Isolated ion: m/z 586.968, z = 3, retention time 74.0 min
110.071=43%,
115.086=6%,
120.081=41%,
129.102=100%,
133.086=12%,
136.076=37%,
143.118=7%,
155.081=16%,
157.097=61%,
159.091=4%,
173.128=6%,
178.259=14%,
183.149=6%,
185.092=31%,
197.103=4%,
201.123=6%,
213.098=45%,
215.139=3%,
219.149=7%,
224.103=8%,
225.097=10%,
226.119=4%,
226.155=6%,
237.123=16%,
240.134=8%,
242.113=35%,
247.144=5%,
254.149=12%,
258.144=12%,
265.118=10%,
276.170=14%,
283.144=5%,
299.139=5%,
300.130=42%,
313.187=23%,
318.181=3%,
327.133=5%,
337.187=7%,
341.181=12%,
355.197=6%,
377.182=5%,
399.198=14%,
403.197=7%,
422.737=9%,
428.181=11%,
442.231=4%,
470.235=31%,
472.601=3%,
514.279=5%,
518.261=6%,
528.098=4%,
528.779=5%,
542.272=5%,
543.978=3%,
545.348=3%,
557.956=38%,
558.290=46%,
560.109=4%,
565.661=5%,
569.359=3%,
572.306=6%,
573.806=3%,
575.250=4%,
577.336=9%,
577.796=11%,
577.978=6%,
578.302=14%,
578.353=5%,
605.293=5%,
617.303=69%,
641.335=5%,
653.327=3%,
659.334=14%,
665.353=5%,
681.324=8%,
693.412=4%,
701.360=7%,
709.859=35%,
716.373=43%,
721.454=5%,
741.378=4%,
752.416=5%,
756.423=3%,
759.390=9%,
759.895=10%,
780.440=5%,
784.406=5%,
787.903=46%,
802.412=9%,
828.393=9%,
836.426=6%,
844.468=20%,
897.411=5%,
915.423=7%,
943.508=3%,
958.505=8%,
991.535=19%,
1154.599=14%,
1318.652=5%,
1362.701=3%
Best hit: SPGVTYYFKVFAVSHG
Match confidence: near certain
Chemical formula: C85H119N19O22; Explained intensity: 73%; Source protein: Fibronectin (FN1, P02751); Position in protein: 968-983; Taxon: Homo sapiens; Measured neutral mass: 1757.882 Da; Order not shown by the fragments: H15-G16
Interpreted peaks:
213.098  y2
300.130  y3
399.198  y4
470.235  y5
617.303  y6
716.373  y7
844.468  y8
422.737  y8^2
991.535  y9
1154.599  y10
659.334  y11^2
709.859  y12^2
759.390  y13^2
787.903  y14^2
836.426  y15^2
557.956  y15^3
185.092  b2
242.113  b3
341.181  b4
442.231  b5
605.293  b6
915.423  b8
224.103  b3-H2O
897.411  b8-H2O
157.097  a2
313.187  a4
155.081  internal PG
173.128  internal VT-CO
197.103  internal SH-CO
201.123  internal VT
219.149  internal VF-CO
225.097  internal SH
237.123  internal TY-CO
240.134  internal GVT-H2O
247.144  internal VF
254.149  internal PGV
258.144  internal GVT
265.118  internal TY
276.170  internal FK
299.139  internal YY-CO
318.181  internal VFA
327.133  internal YY
355.197  internal PGVT
428.181  internal TYY
518.261  internal PGVTY
575.250  internal TYYF
681.324  internal PGVTYY
110.071  imm H
120.081  imm F
136.076  imm Y
558.290  y15^3 isotope
759.895  y13^2 isotope

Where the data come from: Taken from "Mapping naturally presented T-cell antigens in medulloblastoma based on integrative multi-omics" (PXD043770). Organism: Homo sapiens. Conditions of this sample: material: brain tumor tissue; clinical group: medulloblastoma; extract: HLA class II immunoprecipitation (Tü39 and L243). The spectra come from peptides that were not subjected to protease digestion. The instrument in this experiment was Orbitrap Fusion Lumos; ions were fragmented by HCD.